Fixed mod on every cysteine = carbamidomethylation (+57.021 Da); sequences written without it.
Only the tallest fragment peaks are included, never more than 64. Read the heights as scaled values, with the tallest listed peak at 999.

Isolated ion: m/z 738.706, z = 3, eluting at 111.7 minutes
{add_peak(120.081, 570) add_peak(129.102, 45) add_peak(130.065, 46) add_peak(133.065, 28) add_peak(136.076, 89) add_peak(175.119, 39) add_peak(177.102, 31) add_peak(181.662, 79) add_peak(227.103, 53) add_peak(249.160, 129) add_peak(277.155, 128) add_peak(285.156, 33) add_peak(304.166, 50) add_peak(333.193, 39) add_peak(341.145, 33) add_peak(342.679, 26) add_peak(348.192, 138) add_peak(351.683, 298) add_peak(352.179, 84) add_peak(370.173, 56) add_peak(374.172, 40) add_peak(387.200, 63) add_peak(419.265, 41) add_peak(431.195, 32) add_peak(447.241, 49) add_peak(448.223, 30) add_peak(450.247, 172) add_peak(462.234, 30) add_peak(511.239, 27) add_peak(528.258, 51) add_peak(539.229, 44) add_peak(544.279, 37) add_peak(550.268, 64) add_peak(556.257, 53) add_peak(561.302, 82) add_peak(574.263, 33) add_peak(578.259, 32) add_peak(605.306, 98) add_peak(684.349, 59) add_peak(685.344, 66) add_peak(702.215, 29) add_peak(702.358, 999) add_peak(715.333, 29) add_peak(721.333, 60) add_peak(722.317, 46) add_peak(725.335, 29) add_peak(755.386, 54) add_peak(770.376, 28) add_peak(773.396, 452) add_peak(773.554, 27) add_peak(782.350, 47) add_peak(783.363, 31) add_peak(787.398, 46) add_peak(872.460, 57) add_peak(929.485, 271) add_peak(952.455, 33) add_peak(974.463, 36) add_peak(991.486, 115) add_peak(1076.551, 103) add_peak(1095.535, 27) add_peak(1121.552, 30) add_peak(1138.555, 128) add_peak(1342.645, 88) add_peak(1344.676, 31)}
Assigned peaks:
- imm(F), 120.081
- y1-H2O, 129.102
- imm(Y), 136.076
- int PE, 227.103
- a2, 249.160
- b2, 277.155
- int AVN, 285.156
- int FGV, 304.166
- y2, 333.193
- int NPE, 341.145
- y6-H2O(2+), 342.679
- b3, 348.192
- y6(2+), 351.683
- int PGTN, 370.173
- int PEF, 374.172
- y7(2+), 387.200
- int PEFG, 431.195
- y3, 447.241
- int YAVN, 448.223
- b5-NH3, 544.279
- b5, 561.302
- int PEFGF, 578.259
- y5, 605.306
- y6-H2O, 684.349
- y6, 702.358
- int PEFGFF, 725.335
- y7-H2O, 755.386
- b7-NH3, 770.376
- y7, 773.396
- b7, 787.398
- y8, 872.460
- y9, 929.485
- b9-NH3, 974.463
- b9, 991.486
- y10, 1076.551
- b10, 1138.555
- b12, 1342.645
Top candidate: LYAVNPEFGFFGVAPGTNWK (very high)
Mods: none
Formula: C108H148N24O27
Theoretical neutral mass: 2213.0946 Da
Intensity explained: 78%
Bond coverage: 13 of 19
Taxon: Mycobacterium tuberculosis
Observed mass: 2213.096 Da

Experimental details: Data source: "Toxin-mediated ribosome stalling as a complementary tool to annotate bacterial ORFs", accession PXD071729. Species: Mycobacterium tuberculosis H37Rv. Enzyme used for proteolysis: trypsin. Which instrument? Orbitrap Eclipse.